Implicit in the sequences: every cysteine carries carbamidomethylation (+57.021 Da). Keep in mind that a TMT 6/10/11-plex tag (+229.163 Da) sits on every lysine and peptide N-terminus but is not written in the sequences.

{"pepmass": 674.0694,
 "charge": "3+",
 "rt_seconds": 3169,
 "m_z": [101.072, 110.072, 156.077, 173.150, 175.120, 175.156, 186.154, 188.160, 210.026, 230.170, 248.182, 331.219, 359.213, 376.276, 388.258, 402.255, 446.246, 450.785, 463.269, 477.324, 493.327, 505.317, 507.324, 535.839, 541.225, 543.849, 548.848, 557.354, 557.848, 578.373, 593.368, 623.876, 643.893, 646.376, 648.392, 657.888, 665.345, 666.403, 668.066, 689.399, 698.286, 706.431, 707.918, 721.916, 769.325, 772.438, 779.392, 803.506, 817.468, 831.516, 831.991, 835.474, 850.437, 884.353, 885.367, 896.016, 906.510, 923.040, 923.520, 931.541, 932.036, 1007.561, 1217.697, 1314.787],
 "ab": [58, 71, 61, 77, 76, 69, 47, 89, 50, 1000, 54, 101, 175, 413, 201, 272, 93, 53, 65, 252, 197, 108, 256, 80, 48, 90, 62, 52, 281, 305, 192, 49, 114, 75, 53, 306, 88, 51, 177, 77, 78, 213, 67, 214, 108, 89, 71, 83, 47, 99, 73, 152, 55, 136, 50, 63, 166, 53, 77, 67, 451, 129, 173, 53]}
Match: ESKPLTAEQTTK, very strong, 99%
Modifications: only the fixed ones | Elemental formula: C80[13C]12H157N18[15N]3O28 | Calculated mass: 2019.1821 Da | Error: +2.1 ppm | From protein: Fibronectin (FN1, A0ABI7ZUC0) | Organism: Felis catus
Fragment ions: 230.170 [tag ion] | 376.276 [y1] | 657.888 [b8²⁺] | 578.373 [y3] | 557.848 [b6²⁺] | 402.255 [b3²⁺] | 507.324 [b5²⁺] | 477.324 [y2] | 721.916 [b9²⁺] | 706.431 [y4] | 593.368 [b7²⁺] | 668.066 [parent-H2O³⁺] | 359.213 [b1] | 1217.697 [y9] | 906.510 [y6] | 835.474 [y5] | 1007.561 [y7] | 331.219 [a1] | 446.246 [b2] | 772.438 [b10²⁺] | 803.506 [b3] | 689.399 [y4-NH3] | 548.848 [b6-H2O²⁺] | 101.072 [imm. Q] | 450.785 [b4²⁺] | 817.468 [y5-H2O]

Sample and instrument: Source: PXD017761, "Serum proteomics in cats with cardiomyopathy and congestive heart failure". The analysed material came from Felis catus. The sample: material: serum. The sample was digested using trypsin. Measurements were performed with Q Exactive as the instrument.